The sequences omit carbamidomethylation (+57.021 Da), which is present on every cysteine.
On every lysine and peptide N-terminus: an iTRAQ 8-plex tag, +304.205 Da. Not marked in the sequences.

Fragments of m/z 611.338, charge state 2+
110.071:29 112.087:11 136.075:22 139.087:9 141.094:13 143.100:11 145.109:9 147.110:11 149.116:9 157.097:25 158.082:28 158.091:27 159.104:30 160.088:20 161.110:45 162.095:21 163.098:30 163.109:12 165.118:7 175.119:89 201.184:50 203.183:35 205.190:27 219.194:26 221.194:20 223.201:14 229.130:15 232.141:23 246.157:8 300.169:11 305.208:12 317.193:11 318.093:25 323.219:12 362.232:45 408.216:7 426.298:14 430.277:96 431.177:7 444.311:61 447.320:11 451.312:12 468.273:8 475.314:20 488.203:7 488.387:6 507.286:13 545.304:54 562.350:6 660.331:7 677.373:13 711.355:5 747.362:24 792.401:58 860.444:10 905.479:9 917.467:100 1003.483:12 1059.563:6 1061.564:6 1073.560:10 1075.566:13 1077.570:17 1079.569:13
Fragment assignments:
| m/z | ion |
|---|---|
| 175.119 | y1 +R |
| 246.157 | y2 +A |
| 317.193 | y3 +A |
| 430.277 | y4 +L |
| 545.304 | y5 +D |
| 660.331 | y6 +D |
| 747.362 | y7 +S |
| 860.444 | y8 +I |
| 362.232 | b1 +G |
| 475.314 | b2 +I |
| 562.350 | b3 +S |
| 677.373 | b4 +D |
| 792.401 | b5 +D |
| 905.479 | b6 +L |
| 158.091 | y1-NH3 |
| 229.130 | y2-NH3 |
| 300.169 | y3-NH3 |
| 447.320 | a2 |
| 318.093 | int. SDD |
| 431.177 | int. ISDD |
| 112.087 | imm R-NH3 |
First choice: GISDDLAAR
Confidence: 0.99
Modifications: only the fixed ones
Chemical formula: C44[13C]7H88N15[15N]O18
Theoretical neutral mass: 1220.6668 Da
Intensity explained: 39%
Backbone bonds with an ion: 8 of 8
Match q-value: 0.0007
Protein: Bicarbonate transporter-like transmembrane domain-containing protein (PTTT1_LOCUS42914, A0A8J9XAZ0)
Observed mass: 1220.661 Da
Residues the ladder does not order: none

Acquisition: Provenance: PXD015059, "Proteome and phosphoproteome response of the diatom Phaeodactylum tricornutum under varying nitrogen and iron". The sample was sourced from Phaeodactylum tricornutum. Experimental condition: material: cells. Proteins were cut into peptides with trypsin. The peptides were measured on LTQ Orbitrap Velos.